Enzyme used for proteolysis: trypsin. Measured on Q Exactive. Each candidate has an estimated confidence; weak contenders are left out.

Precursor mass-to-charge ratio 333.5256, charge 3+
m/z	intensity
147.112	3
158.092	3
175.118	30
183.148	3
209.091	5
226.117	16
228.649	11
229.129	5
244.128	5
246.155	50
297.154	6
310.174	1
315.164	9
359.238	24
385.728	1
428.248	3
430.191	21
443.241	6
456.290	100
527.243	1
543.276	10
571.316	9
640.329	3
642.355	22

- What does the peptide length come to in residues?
  Number of residues: 9.

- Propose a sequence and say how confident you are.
  LDKADPLAR
Estimated probability: 99%

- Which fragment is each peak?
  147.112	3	unknown
158.092	3	y1-17
175.118	30	y1
183.148	3	unknown
209.091	5	unknown
226.117	16	unknown
228.649	11	y4^2+
229.129	5	y2-17
244.128	5	int. DK
246.155	50	y2
297.154	6	unknown
310.174	1	unknown
315.164	9	int. DKA
359.238	24	y3
385.728	1	y7^2+
428.248	3	b4
430.191	21	int. DKAD
443.241	6	y8^2+
456.290	100	y4
527.243	1	unknown
543.276	10	b5
571.316	9	y5
640.329	3	b6
642.355	22	y6

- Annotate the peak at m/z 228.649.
  The peak at m/z 228.649 is the ion y4^2+, which here means the last 4 residues (PLAR), charge 2+.

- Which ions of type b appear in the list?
  b4, b5 and b6.

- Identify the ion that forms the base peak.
  Assignment for m/z 456.290: y4, i.e. the last 4 residues (PLAR), charge 1+.

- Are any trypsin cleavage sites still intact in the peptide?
  Number missed: 1, directly after K3.